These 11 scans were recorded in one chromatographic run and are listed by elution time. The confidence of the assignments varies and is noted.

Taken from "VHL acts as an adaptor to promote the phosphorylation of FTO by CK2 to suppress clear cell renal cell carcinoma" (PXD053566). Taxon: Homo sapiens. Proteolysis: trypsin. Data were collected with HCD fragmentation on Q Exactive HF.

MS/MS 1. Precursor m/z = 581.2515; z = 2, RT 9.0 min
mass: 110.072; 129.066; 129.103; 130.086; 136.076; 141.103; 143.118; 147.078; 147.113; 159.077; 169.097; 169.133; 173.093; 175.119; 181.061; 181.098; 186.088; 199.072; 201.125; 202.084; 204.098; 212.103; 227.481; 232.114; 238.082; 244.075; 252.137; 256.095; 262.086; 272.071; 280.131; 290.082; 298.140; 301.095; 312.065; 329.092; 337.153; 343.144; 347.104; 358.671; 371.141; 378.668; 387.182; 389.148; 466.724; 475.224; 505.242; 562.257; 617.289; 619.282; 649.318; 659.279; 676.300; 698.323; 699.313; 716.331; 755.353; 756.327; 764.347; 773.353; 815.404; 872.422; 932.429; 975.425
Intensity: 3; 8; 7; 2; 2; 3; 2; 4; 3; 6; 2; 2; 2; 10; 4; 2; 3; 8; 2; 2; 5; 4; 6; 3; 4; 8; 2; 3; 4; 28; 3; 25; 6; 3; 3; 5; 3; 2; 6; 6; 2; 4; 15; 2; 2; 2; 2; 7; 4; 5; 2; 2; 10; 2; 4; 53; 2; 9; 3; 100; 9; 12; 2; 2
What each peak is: none made
Possible sequences: unknown

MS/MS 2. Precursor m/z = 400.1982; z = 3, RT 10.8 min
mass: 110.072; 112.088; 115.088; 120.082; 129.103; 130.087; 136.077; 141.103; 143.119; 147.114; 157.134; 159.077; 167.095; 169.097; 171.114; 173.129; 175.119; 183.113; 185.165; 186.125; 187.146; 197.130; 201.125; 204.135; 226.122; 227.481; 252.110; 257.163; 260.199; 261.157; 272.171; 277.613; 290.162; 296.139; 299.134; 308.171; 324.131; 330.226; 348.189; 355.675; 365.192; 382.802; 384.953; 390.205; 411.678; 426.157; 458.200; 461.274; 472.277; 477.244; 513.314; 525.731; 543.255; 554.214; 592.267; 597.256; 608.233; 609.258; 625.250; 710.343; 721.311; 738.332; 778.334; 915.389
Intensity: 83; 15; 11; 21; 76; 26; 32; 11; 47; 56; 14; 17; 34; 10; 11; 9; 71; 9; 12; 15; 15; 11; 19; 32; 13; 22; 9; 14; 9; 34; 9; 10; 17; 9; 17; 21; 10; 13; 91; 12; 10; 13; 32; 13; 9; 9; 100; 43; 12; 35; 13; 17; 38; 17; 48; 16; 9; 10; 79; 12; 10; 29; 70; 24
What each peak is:
| m/z | ion |
|---|---|
| 175.119 | y1 +R |
| 390.205 | y3 +TN |
| 477.244 | y4 +S |
| 592.267 | y5 +D |
| 778.334 | y6 +E(cam) |
| 915.389 | y7 +H |
| 458.200 | y7^2 |
| 543.255 | y9^2 +GI |
| 171.114 | b2 +LG |
| 143.119 | a2 |
| 308.171 | int(GIH) |
| 110.072 | H immonium |
| 112.088 | R-17 immonium |
Possible sequences:
- LGIHE(cam)DSTNR, probability 0.60
- LGIH(cam)EDSTNR, probability 0.15

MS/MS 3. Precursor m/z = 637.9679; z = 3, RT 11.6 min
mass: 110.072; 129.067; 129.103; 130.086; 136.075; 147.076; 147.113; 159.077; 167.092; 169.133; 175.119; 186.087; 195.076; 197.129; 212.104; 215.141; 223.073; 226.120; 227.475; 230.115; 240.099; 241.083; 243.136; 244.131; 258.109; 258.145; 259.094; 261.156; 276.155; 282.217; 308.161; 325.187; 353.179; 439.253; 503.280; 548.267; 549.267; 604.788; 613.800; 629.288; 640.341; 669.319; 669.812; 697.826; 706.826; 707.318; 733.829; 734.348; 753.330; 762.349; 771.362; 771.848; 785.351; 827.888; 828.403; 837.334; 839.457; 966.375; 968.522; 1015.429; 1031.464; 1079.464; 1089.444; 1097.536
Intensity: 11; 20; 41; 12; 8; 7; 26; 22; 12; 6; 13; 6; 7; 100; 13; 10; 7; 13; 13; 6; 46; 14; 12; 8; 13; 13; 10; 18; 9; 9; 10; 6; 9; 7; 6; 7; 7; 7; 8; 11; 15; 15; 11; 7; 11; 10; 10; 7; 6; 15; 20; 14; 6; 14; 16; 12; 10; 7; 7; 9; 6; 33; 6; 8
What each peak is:
| m/z | ion |
|---|---|
| 147.113 | y1 +K |
| 276.155 | y2 +E |
| 503.280 | y4 +NL |
| 640.341 | y5 +H |
| 839.457 | y7 +AK |
| 968.522 | y8 +E |
| 613.800 | y10^2 +EE |
| 706.826 | y11^2 +E(cam) |
| 771.362 | y12^2 +E |
| 827.888 | y13^2 +L |
| 258.109 | b2 +EQ |
| 762.349 | b12^2 |
| 129.103 | y1-18 |
| 130.086 | y1-17 |
| 258.145 | y2-18 |
| 243.136 | y4-18^2 |
| 604.788 | y10-18^2 |
| 697.826 | y11-18^2 |
| 240.099 | b2-18 |
| 241.083 | b2-17 |
| 353.179 | b3-18 |
| 753.330 | b12-18^2 |
| 230.115 | a2 |
| 110.072 | H immonium |
Possible sequences:
- EQLEE(cam)EEEAKHNLEK, probability 0.40
- EQLE(cam)EEEEAKHNLEK, probability 0.15
- EQLEEE(cam)EEAKHNLEK, probability 0.10
- EQLEEEE(cam)EAKHNLEK, probability 0.10

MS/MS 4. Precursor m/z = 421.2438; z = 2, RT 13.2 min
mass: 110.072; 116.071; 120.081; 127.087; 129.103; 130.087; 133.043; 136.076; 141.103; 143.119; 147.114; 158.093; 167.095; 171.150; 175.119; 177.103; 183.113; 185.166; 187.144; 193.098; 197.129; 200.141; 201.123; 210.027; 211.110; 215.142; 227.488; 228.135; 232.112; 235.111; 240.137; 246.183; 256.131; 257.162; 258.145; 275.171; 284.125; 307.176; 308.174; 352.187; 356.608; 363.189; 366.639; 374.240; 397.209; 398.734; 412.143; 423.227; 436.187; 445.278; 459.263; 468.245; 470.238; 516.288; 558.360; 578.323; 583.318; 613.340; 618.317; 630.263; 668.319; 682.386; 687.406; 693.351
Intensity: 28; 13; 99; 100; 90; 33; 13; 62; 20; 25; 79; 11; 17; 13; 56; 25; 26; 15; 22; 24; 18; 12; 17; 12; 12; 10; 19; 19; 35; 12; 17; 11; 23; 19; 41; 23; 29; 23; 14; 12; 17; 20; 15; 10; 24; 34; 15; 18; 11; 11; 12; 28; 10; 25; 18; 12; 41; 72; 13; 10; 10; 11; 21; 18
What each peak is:
| m/z | ion |
|---|---|
| 147.114 | y1 +K |
| 275.171 | y2 +Q |
| 374.240 | y3 +V |
| 445.278 | y4 +A |
| 558.360 | y5 +L |
| 687.406 | y6 +E |
| 284.125 | b2 +(cam)-PE |
| 397.209 | b3 +L |
| 468.245 | b4 +A |
| 129.103 | y1-18 |
| 130.087 | y1-17 |
| 257.162 | y2-18 |
| 258.145 | y2-17 |
| 127.087 | a1 |
| 256.131 | a2 |
Possible sequences:
- (cam)-PELAVQK, probability 0.85
Calculated mass: 840.4705 Da

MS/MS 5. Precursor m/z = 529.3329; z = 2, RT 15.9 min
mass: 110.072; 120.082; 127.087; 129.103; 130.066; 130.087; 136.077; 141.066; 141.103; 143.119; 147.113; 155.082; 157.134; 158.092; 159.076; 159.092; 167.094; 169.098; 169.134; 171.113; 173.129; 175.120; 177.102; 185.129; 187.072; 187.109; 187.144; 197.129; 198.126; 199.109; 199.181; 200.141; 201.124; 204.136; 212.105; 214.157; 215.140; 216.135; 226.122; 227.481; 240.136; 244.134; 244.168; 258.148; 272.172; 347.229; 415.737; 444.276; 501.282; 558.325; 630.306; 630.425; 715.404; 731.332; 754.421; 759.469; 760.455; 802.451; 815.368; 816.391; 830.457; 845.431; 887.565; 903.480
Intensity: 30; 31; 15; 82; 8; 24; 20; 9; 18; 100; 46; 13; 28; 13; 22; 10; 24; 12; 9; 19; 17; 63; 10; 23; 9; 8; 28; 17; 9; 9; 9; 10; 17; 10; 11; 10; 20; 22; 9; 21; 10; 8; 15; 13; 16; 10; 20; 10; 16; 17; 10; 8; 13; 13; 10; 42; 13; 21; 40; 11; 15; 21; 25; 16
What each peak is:
| m/z | ion |
|---|---|
| 147.113 | y1 +K |
| 347.229 | y3 +TV |
| 630.425 | y6 +IAV |
| 759.469 | y7 +E |
| 887.565 | y8 +K |
| 444.276 | y8^2 |
| 171.113 | b1 +(cam)-I |
| 129.103 | y1-18 |
| 130.087 | y1-17 |
| 215.140 | y4-17^2 |
| 143.119 | a1 |
Possible sequences:
- (cam)-IKEIAVTVK, probability 0.90
Calculated mass: 1056.6543 Da

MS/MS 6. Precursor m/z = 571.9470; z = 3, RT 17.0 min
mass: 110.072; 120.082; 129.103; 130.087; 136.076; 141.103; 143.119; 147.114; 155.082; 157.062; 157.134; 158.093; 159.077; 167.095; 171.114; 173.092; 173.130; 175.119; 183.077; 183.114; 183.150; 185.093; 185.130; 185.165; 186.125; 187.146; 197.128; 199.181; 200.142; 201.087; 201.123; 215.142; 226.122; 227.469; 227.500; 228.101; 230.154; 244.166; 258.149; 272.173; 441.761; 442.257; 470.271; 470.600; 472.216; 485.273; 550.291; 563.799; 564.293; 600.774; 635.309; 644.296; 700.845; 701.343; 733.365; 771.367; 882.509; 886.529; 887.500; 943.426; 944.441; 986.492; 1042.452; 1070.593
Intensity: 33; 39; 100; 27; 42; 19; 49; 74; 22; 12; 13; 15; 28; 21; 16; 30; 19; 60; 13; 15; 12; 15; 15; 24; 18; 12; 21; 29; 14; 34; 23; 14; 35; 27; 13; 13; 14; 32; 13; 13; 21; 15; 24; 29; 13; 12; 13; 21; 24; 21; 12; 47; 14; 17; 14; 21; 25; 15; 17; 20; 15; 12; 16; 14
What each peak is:
| m/z | ion |
|---|---|
| 147.114 | y1 +K |
| 771.367 | y7 |
| 943.426 | y8 +D(cam) |
| 472.216 | y8^2 |
| 600.774 | y11^2 +SAV |
| 644.296 | y12^2 +S |
| 700.845 | y13^2 +L |
| 201.087 | b2 +EA |
| 129.103 | y1-18 |
| 130.087 | y1-17 |
| 183.077 | b2-18 |
| 173.092 | a2 |
| 110.072 | H immonium |
| 701.343 | y13^2 M+1 |
Possible sequences:
- EALLSSAVD(cam)HGSDEVK, probability 0.35

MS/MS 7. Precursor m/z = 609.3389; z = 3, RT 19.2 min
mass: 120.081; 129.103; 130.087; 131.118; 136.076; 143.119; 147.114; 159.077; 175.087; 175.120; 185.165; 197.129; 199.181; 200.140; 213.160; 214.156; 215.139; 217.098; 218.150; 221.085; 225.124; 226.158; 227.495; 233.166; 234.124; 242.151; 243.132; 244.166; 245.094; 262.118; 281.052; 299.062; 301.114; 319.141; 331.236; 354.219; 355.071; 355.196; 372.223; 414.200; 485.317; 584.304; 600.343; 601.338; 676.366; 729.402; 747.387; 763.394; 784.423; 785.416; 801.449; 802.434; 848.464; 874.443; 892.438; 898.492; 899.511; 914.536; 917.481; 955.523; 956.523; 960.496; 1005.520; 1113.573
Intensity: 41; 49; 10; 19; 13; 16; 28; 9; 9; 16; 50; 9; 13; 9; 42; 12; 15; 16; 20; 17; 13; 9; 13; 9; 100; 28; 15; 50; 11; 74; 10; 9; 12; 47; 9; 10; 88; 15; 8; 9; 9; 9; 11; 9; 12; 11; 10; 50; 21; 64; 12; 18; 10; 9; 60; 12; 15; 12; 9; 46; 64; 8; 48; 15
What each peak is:
| m/z | ion |
|---|---|
| 147.114 | y1 +K |
| 218.150 | y2 +A |
| 331.236 | y3 +L |
| 801.449 | y7 |
| 914.536 | y8 +L |
| 242.151 | b2 +LQ |
| 129.103 | y1-18 |
| 130.087 | y1-17 |
| 200.140 | y2-18 |
| 784.423 | y7-17 |
| 225.124 | b2-17 |
| 214.156 | a2 |
Possible sequences:
- LQQLED(cam)KLNNELLAK, probability 0.25
- LQQLE(cam)DKLNNELLAK, probability 0.15

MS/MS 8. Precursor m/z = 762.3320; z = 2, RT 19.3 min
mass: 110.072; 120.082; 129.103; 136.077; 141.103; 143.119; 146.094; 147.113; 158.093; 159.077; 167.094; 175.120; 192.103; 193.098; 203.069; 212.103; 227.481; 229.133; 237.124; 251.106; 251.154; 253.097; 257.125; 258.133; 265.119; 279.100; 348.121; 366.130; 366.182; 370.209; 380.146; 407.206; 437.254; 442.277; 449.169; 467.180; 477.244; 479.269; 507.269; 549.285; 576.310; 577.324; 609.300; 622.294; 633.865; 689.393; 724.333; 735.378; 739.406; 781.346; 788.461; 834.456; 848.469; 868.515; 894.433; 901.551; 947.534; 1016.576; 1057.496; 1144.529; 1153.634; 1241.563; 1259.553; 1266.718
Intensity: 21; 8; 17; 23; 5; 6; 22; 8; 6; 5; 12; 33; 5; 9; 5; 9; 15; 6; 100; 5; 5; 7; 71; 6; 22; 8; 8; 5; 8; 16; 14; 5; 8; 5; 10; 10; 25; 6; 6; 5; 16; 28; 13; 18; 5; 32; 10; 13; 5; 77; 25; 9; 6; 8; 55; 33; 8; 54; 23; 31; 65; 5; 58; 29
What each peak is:
| m/z | ion |
|---|---|
| 175.120 | y1 +R |
| 437.254 | y3 +YV |
| 609.300 | y4 +D(cam) |
| 724.333 | y5 +D |
| 781.346 | y6 +G |
| 894.433 | y7 +L |
| 1057.496 | y8 +Y |
| 1144.529 | y9 +S |
| 1259.553 | y10 +D |
| 265.119 | b2 +TY |
| 380.146 | b3 +D |
| 467.180 | b4 +S |
| 158.093 | y1-17 |
| 449.169 | b4-18 |
| 237.124 | a2 |
| 279.100 | int(YD) |
| 348.121 | int(YDS-18) |
| 366.130 | int(YDS) |
| 136.077 | Y immonium |
Possible sequences:
- TYDSYLGDD(cam)YVR, probability 0.75

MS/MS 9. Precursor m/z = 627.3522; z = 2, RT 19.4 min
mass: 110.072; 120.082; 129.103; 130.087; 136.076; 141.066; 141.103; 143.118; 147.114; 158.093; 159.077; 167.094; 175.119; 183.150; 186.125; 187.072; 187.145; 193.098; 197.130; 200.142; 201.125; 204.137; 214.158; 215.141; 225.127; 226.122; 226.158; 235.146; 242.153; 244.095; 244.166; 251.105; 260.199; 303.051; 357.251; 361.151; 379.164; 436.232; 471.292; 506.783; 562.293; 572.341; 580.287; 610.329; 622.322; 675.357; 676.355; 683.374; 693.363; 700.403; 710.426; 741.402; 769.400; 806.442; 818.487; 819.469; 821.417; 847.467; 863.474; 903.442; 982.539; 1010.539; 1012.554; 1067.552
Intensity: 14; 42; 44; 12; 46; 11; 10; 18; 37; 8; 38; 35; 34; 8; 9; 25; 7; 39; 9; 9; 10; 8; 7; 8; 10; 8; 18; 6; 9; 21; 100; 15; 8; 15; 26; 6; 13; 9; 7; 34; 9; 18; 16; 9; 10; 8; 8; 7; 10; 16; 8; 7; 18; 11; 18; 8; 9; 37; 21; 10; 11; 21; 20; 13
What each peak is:
| m/z | ion |
|---|---|
| 147.114 | y1 +K |
| 244.166 | y2 +P |
| 818.487 | y8 |
| 1012.554 | y9 +H(cam) |
| 506.783 | y9^2 |
| 242.153 | b2 +LQ |
| 436.232 | b3 +H(cam) |
| 580.287 | b5 +GS |
| 693.363 | b6 +I |
| 806.442 | b7 +L |
| 863.474 | b8 +G |
| 1010.539 | b9 +F |
| 129.103 | y1-18 |
| 130.087 | y1-17 |
| 226.158 | y2-18 |
| 562.293 | y10-17^2 |
| 225.127 | b2-17 |
| 675.357 | b6-18 |
| 676.355 | b6-17 |
| 214.158 | a2 |
| 110.072 | H immonium |
| 120.082 | F immonium |
Possible sequences:
- LQH(cam)GSILGFPK, probability 0.75

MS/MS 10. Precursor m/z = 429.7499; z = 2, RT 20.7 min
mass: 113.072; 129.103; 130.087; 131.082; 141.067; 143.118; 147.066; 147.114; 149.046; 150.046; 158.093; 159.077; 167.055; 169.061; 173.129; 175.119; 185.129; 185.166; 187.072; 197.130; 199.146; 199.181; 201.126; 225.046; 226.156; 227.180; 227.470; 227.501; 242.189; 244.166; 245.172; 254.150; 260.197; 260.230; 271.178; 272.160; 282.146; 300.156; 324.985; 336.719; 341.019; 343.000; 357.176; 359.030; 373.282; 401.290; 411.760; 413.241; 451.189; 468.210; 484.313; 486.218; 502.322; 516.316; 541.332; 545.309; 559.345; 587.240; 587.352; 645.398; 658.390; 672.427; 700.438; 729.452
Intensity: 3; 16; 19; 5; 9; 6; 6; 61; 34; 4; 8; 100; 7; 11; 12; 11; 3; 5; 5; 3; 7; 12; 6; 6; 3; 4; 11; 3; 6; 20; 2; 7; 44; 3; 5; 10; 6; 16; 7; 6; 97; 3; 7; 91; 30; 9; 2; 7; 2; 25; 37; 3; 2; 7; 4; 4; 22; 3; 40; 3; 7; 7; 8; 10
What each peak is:
| m/z | ion |
|---|---|
| 147.114 | y1 +K |
| 260.197 | y2 +L |
| 373.282 | y3 +L |
| 559.345 | y4 +E(cam) |
| 672.427 | y5 +L |
| 336.719 | y5^2 |
| 729.452 | y6 +G |
| 187.072 | b2 +EG |
| 300.156 | b3 +L |
| 486.218 | b4 +E(cam) |
| 129.103 | y1-18 |
| 130.087 | y1-17 |
| 242.189 | y2-18 |
| 541.332 | y4-18 |
| 169.061 | b2-18 |
| 282.146 | b3-18 |
| 468.210 | b4-18 |
| 159.077 | a2 |
| 272.160 | a3 |
| 357.176 | int(GLE(cam)) |
| 413.241 | int(LE(cam)L) |
Possible sequences:
- EGLE(cam)LLK, probability 0.75

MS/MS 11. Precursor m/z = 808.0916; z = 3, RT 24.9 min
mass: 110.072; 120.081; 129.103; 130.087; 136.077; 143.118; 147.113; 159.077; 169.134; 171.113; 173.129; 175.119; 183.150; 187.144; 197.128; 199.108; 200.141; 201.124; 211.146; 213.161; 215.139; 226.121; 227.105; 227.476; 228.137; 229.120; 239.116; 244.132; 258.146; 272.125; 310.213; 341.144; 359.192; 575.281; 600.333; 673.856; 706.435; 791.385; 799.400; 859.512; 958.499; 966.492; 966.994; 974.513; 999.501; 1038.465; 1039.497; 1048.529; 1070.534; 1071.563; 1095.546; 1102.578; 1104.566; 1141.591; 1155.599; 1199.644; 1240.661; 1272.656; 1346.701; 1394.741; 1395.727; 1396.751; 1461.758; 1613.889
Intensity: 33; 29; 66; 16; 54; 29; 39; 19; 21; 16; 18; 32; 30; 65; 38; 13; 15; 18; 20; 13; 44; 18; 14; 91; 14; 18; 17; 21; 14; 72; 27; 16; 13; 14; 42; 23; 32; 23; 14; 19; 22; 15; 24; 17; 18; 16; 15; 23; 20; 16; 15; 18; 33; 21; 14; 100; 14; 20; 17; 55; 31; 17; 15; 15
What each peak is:
| m/z | ion |
|---|---|
| 147.113 | y1 +K |
| 999.501 | y8 |
| 1070.534 | y9 +A |
| 1141.591 | y10 +A |
| 1240.661 | y11 +V |
| 1394.741 | y13 +PG |
| 966.492 | y18^2 |
| 1104.566 | y20^2 +LY |
| 215.139 | b2 +LT |
| 966.994 | b18^2 |
| 129.103 | y1-18 |
| 130.087 | y1-17 |
| 359.192 | y3-18 |
| 1039.497 | y19-17^2 |
| 1095.546 | y20-18^2 |
| 197.128 | b2-18 |
| 310.213 | b3-18 |
| 187.144 | a2 |
| 110.072 | H immonium |
| 136.077 | Y immonium |
Possible sequences:
- LTLYDIAHTPGVAAD(cam)LSHIETK, probability 0.20
- LTLYDIAHTPGVAADLSH(cam)IETK, probability 0.20